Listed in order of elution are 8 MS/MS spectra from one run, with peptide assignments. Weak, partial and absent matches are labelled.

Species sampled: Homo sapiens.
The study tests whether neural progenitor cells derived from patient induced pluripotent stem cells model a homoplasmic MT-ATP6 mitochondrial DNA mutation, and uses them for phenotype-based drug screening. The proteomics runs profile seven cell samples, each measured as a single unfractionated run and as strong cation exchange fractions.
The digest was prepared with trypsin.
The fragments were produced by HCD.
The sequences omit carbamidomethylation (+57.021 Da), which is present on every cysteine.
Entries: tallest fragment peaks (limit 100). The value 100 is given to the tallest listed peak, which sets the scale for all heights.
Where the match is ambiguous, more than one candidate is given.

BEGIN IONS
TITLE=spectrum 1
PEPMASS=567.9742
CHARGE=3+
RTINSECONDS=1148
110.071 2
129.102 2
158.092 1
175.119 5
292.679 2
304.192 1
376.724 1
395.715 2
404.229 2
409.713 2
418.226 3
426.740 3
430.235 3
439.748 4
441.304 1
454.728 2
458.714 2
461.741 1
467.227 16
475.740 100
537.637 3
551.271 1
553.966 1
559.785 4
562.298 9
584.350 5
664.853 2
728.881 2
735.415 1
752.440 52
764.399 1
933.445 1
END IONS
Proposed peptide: KRRPCHDPAPLQAR (prob. 99%)
Chemical formula: C71H120N28O19S | Error: +0.1 ppm | Intensity explained: 89% | Bond coverage: 7 of 13 | Neutral mass: 1700.901 Da
Fragment matches: 110.071 [imm H]; 158.092 [y1-NH3]; 175.119 [y1]; 292.679 [y5^2]; 376.724 [y7^2]; 409.713 [b6-NH3^2]; 418.226 [b6^2]; 441.304 [b3]; 467.227 [b7-NH3^2]; 475.740 [b7^2]; 551.271 [b9-NH3^2]; 559.785 [b9^2]; 562.298 [precursor-NH3^3]; 584.350 [y5]; 664.853 [b11^2]; 728.881 [b12^2]; 735.415 [y7-NH3]; 752.440 [y7]; 764.399 [b13^2]; 933.445 [b7-NH3]

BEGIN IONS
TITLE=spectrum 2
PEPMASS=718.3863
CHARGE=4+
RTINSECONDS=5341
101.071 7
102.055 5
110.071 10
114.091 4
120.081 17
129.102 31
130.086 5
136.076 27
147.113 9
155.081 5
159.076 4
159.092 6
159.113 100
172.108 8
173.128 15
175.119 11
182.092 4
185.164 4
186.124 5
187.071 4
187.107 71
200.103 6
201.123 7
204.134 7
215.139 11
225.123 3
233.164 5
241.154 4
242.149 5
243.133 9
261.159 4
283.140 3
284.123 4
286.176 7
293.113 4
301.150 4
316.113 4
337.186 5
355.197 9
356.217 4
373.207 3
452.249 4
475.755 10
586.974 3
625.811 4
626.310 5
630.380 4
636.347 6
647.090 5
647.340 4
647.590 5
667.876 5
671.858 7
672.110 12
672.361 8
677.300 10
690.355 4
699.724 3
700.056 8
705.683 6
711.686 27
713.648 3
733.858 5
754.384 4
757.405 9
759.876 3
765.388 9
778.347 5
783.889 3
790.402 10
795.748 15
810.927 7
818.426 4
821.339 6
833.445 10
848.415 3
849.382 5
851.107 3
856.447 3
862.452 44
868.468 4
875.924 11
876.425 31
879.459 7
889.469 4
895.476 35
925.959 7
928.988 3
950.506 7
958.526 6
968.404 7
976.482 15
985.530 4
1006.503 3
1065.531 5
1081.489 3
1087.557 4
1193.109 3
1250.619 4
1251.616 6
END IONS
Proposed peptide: SVVSLDGDKLVHIQKWDGKETNFVR (prob. 99%)
Chemical formula: C128H204N36O39 | Error: +2.6 ppm | Intensity explained: 57% | Bond coverage: 18 of 24 | Neutral mass: 2869.516 Da
Fragment matches: 101.071 [imm Q]; 102.055 [imm E]; 110.071 [imm H]; 120.081 [imm F]; 159.092 [imm W]; 159.113 [a2]; 173.128 [internal-SL-CO]; 175.119 [y1]; 186.124 [internal-GK]; 187.107 [b2]; 201.123 [internal-SL]; 242.149 [internal-IQ]; 286.176 [b3]; 301.150 [internal-GDK]; 355.197 [b4-H2O]; 373.207 [b4]; 475.755 [y8^2]; 626.310 [y10^2]; 636.347 [y5]; 647.090 [y22^4]; 647.340 [y22^4 iso1]; 647.590 [y22^4 iso2]; 671.858 [y23^4]; 672.110 [y23^4 iso1]; 672.361 [y23^4 iso2]; 690.355 [y11^2]; 700.056 [y17^3]; 754.384 [y12^2]; 757.405 [y19^3]; 765.388 [y6]; 795.748 [y20^3]; 810.927 [y13^2]; 833.445 [y21^3]; 862.452 [y22^3]; 879.459 [y14^2]; 895.476 [y23^3]; 928.988 [y15^2]; 950.506 [y8]; 985.530 [y16^2]; 1065.531 [y9]; 1193.109 [y20^2]; 1251.616 [y10]

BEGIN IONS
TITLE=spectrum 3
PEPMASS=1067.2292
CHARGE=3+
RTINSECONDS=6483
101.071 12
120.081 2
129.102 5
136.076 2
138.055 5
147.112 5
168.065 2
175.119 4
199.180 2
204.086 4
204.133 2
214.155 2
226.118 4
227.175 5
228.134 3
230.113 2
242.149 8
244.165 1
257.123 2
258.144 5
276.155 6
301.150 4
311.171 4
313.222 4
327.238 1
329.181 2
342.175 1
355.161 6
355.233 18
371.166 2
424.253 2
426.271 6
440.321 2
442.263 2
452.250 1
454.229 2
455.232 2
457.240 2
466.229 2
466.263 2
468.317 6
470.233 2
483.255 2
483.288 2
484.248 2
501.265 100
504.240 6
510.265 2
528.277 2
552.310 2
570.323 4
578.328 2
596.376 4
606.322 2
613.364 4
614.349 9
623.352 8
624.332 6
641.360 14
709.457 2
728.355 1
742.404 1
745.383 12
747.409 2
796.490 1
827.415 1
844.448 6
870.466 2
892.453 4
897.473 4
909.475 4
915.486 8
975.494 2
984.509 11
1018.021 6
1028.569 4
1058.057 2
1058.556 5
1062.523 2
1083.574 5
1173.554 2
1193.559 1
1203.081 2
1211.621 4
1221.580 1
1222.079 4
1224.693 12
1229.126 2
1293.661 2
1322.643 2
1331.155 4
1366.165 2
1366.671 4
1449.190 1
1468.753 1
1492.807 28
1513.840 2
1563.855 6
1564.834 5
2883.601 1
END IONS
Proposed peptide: LLQIAGISPHGNALGASMQQQVNQQIPQEK with an M+1 precursor (prob. 70%) / LLQIAGISPHGNALGASMQQ[Deamidated]QVNQQIPQEK (prob. 10%) / LLQIAGISPHGNALGASMQ[Deamidated]QQVNQQIPQEK (prob. 10%)
Neutral mass: 3198.666 Da (M+1 peak)
Fragment matches (first sequence): 101.071 [imm Q]; 129.102 [y1-H2O]; 147.112 [y1]; 199.180 [a2]; 214.155 [internal-LQ-CO]; 226.118 [internal-PQ]; 227.175 [b2]; 228.134 [internal-QV]; 242.149 [internal-LQ]; 257.123 [internal-QQ]; 258.144 [y2-H2O]; 276.155 [y2]; 327.238 [a3]; 329.181 [internal-AGIS]; 342.175 [internal-QVN]; 355.161 [internal-PQE]; 355.233 [b3]; 371.166 [internal-NQQ]; 426.271 [internal-LQIA]; 440.321 [a4]; 468.317 [b4]; 470.233 [internal-QQVN]; 483.255 [y4-H2O]; 484.248 [internal-QQQV]; 501.265 [y4]; 596.376 [b6]; 606.322 [y10^2]; 614.349 [y5]; 709.457 [b7]; 742.404 [y6]; 796.490 [b8]; 870.466 [y7]; 984.509 [y8]; 1058.556 [b21^2]; 1083.574 [y9]; 1229.126 [b24^2]; 1366.165 [y26^2]; 1366.671 [y26^2 iso1]; 1513.840 [b16]

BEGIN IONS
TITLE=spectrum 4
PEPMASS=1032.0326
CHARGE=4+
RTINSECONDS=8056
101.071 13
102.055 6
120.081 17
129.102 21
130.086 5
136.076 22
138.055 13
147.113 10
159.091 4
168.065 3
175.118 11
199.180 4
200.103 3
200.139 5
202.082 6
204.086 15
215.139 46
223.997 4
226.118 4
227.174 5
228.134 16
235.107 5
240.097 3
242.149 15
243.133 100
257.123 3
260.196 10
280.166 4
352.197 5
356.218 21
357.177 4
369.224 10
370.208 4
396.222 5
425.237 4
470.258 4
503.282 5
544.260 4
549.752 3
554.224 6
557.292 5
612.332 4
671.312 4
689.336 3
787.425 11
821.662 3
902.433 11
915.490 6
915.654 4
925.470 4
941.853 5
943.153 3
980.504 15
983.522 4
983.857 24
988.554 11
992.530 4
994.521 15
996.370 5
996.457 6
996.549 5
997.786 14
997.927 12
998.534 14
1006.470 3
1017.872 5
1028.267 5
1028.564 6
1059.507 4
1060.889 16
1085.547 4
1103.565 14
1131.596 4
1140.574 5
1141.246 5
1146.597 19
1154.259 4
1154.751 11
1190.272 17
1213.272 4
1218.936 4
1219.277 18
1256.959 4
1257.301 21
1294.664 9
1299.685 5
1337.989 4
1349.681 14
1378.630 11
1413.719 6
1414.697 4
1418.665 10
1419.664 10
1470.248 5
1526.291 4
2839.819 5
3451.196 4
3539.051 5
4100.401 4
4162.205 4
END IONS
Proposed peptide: LELNSMQEQLIQAQNTLKQNEKEEQQLQGNINELK with an M+1 precursor (prob. 35%) / LELNSMQEQLIQAQN[Deamidated]TLKQNEKEEQQLQGNINELK (prob. 15%) / LELNSMQEQLIQAQNTLKQNEKEEQQ[Deamidated]LQGNINELK (prob. 10%) / LELNSMQEQLIQAQNTLKQNEKEEQ[Deamidated]QLQGNINELK (prob. 10%) / another sequence or form (prob. 30%)
Neutral mass: 4124.101 Da (M+1 peak)
Fragment matches (first sequence): 101.071 [imm Q]; 102.055 [imm E]; 129.102 [y1-H2O]; 130.086 [y1-NH3]; 147.113 [y1]; 215.139 [a2]; 243.133 [b2]; 260.196 [y2]; 356.218 [b3]; 357.177 [internal-ELN]; 370.208 [internal-QQL]; 470.258 [b4]; 503.282 [y4]; 557.292 [b5]; 671.312 [b6-NH3]; 787.425 [y7]; 915.490 [y8]; 1017.872 [y26^3]; 1028.564 [y9]; 1085.547 [y18^2]; 1103.565 [y28^3]; 1218.936 [y31^3]; 1219.277 [y31^3 iso1]; 1256.959 [y32^3]; 1257.301 [y32^3 iso1]; 1294.664 [y33^3]; 1299.685 [b11]; 1413.719 [y12]; 1526.291 [y26^2]

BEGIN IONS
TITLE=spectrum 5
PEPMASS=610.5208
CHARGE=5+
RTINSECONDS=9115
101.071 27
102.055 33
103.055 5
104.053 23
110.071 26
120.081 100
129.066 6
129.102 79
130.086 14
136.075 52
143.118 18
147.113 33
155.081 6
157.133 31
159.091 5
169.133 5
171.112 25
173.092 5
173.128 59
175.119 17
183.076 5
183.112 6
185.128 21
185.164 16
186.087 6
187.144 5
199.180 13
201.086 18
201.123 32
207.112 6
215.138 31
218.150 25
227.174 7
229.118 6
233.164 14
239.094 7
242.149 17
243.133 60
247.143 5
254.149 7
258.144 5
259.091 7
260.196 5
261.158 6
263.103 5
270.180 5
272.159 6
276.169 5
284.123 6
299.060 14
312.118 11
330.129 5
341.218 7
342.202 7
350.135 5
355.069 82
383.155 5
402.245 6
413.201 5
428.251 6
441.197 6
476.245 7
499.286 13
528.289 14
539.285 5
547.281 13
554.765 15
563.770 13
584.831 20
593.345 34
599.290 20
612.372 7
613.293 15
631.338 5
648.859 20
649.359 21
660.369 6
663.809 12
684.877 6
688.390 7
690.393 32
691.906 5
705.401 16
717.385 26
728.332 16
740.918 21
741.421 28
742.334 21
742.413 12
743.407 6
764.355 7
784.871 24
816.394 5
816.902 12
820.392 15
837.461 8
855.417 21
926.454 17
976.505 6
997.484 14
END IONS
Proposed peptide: KQIELEKADIQLALEEAEAALEHEEAK (prob. 99%)
Chemical formula: C132H218N34O48 | Error: +0.4 ppm | Intensity explained: 46% | Bond coverage: 18 of 26 | Neutral mass: 3047.568 Da
Fragment matches: 101.071 [imm Q]; 102.055 [imm E]; 110.071 [imm H]; 120.081 [b2-H2O^2]; 129.102 [y1-H2O]; 130.086 [y1-NH3]; 147.113 [y1]; 201.123 [y2-NH3]; 218.150 [y2]; 312.118 [internal-EEA-H2O]; 330.129 [internal-EEA]; 428.251 [internal-KADI]; 499.286 [b4]; 528.289 [b9^2]; 554.765 [y10-H2O^2]; 563.770 [y10^2]; 584.831 [b10^2]; 599.290 [y11^2]; 612.372 [b5]; 613.293 [y5]; 648.859 [b11^2]; 649.359 [b11^2 iso1]; 663.809 [y12^2]; 705.401 [b12^2]; 728.332 [y13^2]; 740.918 [b13^2]; 741.421 [b13^2 iso1]; 742.334 [y6]; 784.871 [y14^2]; 820.392 [y15^2]; 855.417 [y7]; 926.454 [y8]; 997.484 [y9]

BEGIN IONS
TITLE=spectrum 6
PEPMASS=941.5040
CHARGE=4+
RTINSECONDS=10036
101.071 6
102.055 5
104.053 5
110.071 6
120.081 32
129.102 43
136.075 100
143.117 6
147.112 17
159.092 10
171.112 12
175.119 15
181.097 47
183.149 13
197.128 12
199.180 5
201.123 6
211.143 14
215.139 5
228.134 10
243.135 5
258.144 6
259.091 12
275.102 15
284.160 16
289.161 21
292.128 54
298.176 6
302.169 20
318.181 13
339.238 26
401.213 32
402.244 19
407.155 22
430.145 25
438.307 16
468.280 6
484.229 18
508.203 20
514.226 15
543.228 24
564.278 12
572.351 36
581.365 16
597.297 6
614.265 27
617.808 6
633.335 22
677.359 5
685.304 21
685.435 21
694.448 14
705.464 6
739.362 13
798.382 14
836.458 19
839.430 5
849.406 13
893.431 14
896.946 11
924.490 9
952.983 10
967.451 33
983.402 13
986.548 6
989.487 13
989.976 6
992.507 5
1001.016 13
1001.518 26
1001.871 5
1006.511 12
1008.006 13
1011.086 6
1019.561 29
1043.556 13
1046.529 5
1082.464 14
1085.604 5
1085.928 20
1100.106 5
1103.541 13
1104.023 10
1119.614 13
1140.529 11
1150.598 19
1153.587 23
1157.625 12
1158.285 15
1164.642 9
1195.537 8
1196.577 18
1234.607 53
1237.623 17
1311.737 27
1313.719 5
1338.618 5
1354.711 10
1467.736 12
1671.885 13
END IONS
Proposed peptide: YQDTPGVEHIPVVQIDLSVPLKVPGLPMSDQYVK with an M+1 precursor (prob. 85%) / YQDTPGVEHIPVVQ[Deamidated]IDLSVPLKVPGLPMSDQYVK (prob. 5%)
The extra dalton could be deamidation or an isotope peak.
Chemical formula: C172H273N41O51S | Intensity explained: 38% | Bond coverage: 13 of 33 | Neutral mass: 3761.987 Da (M+1 peak)
Fragment matches (first sequence): 101.071 [imm Q]; 102.055 [imm E]; 104.053 [imm M]; 110.071 [imm H]; 129.102 [y1-H2O]; 136.075 [imm Y]; 147.112 [y1]; 275.102 [b2-NH3]; 284.160 [internal-SVP]; 292.128 [b2]; 339.238 [internal-PLK]; 407.155 [b3]; 438.307 [internal-VPLK]; 484.229 [y8^2]; 508.203 [b4]; 514.226 [b9^2]; 617.808 [y11^2]; 633.335 [internal-PGVEHI]; 739.362 [y6]; 836.458 [y15^2]; 952.983 [b17^2]; 967.451 [y8]; 1043.556 [y19^2]; 1085.604 [y30^3]; 1100.106 [y20^2]; 1140.529 [b10]; 1157.625 [y32^3]; 1234.607 [y11]; 1311.737 [y24^2]

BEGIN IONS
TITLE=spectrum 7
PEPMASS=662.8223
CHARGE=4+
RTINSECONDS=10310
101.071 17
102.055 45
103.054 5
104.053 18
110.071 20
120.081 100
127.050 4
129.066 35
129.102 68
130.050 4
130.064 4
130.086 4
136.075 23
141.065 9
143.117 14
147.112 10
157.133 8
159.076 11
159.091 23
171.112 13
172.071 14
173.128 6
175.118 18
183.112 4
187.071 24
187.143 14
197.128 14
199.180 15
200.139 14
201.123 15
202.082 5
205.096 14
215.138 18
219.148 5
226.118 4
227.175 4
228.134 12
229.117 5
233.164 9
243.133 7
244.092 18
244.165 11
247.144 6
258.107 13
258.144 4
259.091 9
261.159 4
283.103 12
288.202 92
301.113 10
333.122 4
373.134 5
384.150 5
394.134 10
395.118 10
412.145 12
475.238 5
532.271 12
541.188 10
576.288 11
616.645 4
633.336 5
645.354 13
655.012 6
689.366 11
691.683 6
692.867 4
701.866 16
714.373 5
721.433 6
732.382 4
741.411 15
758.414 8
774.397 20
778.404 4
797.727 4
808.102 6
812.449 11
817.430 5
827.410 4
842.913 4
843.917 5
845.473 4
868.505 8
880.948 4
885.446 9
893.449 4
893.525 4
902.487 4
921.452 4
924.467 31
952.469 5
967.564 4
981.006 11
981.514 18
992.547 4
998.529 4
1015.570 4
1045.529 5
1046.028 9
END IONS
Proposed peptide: AGEGNEEISNMIHSYIKEIEDLR with an M+1 precursor (prob. 85%) / another sequence or form (prob. 15%)
Chemical formula: C112H179N31O41S | Intensity explained: 43% | Bond coverage: 16 of 22 | Neutral mass: 2647.260 Da (M+1 peak)
Fragment matches: 101.071 [a2]; 102.055 [imm E]; 104.053 [imm M]; 110.071 [imm H]; 129.066 [b2]; 136.075 [imm Y]; 175.118 [y1]; 244.092 [internal-GEG]; 258.107 [b3]; 283.103 [internal-EGN-H2O]; 288.202 [y2]; 301.113 [internal-EGN]; 333.122 [internal-SNM]; 373.134 [internal-NEE]; 412.145 [b5-NH3]; 532.271 [y4]; 541.188 [b6-NH3]; 616.645 [y15^3]; 633.336 [y10^2]; 645.354 [y5]; 692.867 [y11-H2O^2]; 701.866 [y11^2]; 758.414 [y12^2]; 774.397 [y6]; 880.948 [y14^2]; 902.487 [y7]; 924.467 [y15^2]; 981.006 [y16^2]; 981.514 [y16^2 iso1]; 1015.570 [y8]; 1045.529 [y17^2]; 1046.028 [y17^2 iso1]

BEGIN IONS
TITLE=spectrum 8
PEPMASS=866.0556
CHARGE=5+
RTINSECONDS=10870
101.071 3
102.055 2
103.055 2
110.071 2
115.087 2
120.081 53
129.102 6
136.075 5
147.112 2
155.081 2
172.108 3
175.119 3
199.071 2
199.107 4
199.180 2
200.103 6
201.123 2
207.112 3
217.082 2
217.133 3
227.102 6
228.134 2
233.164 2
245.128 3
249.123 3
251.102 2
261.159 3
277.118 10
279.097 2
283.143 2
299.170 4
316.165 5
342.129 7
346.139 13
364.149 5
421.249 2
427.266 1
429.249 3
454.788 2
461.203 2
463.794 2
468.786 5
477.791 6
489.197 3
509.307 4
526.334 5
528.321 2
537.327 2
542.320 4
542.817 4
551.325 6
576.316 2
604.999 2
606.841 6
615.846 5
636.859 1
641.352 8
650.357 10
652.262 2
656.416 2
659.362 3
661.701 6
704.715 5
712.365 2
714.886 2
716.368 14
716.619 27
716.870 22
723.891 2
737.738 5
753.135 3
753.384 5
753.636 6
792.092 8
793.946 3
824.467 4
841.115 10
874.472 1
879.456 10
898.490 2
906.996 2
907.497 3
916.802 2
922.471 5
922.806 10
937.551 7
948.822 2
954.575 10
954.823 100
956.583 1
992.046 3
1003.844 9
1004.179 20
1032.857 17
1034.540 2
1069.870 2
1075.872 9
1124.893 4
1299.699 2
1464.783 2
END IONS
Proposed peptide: QAVKVPFALFESFPEDFYVEGLPEGVPFRRPSTFGIPR (prob. 99%)
Chemical formula: C206H301N49O54 | Error: +2.4 ppm | Intensity explained: 78% | Bond coverage: 21 of 37 | Neutral mass: 4325.242 Da
Fragment matches: 101.071 [a1]; 102.055 [imm E]; 120.081 [imm F]; 136.075 [imm Y]; 172.108 [a2]; 175.119 [y1]; 199.071 [internal-ES-H2O]; 199.107 [internal-PE-CO]; 200.103 [b2]; 217.082 [internal-ES]; 217.133 [internal-PF-CO]; 227.102 [internal-PE]; 233.164 [internal-LF-CO]; 245.128 [internal-PF]; 249.123 [internal-TF]; 261.159 [internal-LF]; 277.118 [internal-FE]; 299.170 [b3]; 316.165 [internal-PFA]; 342.129 [internal-PED]; 346.139 [internal-FES-H2O]; 364.149 [internal-FES]; 421.249 [b8^2]; 427.266 [b4]; 429.249 [internal-PFAL]; 461.203 [internal-ESFP]; 468.786 [b9-H2O^2]; 477.791 [b9^2]; 489.197 [internal-FPED]; 509.307 [b5-NH3]; 526.334 [b5]; 542.320 [b10-H2O^2]; 542.817 [b10-NH3^2]; 551.325 [b10^2]; 576.316 [internal-PFALF]; 604.999 [y16^3]; 606.841 [b11-H2O^2]; 615.846 [b11^2]; 650.357 [b12-H2O^2]; 652.262 [internal-PEDFY]; 659.362 [b12^2]; 661.701 [y18^3]; 704.715 [y19^3]; 723.891 [b13-H2O^2]; 737.738 [y20^3]; 792.092 [y21^3]; 793.946 [y14^2]; 824.467 [b8-NH3]; 841.115 [y22^3]; 874.472 [y8]; 879.456 [y23^3]; 898.490 [y16-NH3^2]; 906.996 [y16^2]; 907.497 [y16^2 iso1]; 922.471 [y24^3]; 922.806 [y24^3 iso1]; 937.551 [b9-NH3]; 954.575 [b9]; 954.823 [y25^3]; 992.046 [y18^2]; 1003.844 [y26^3]; 1004.179 [y26^3 iso1]; 1032.857 [y27^3]; 1075.872 [y28^3]; 1124.893 [y29^3]; 1299.699 [b12-H2O]; 1464.783 [b13]